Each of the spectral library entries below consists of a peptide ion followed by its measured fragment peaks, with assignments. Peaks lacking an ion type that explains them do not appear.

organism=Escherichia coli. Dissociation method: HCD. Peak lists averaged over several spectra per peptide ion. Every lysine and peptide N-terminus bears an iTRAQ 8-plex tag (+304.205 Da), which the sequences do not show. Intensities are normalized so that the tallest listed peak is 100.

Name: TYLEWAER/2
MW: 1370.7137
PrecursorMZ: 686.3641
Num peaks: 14
102.056 12 immonium E
136.076 19 immonium Y
158.093 14 y1-NH3
159.092 49 immonium W
175.120 100 y1
305.212 15 cleaved tag
375.200 12 y3
406.258 16 b1
561.279 26 y4
677.363 18 precursor-H2O^2+
690.326 14 y5
803.409 18 y6
811.452 23 b4
966.469 23 y7
Confidence in the match: 99%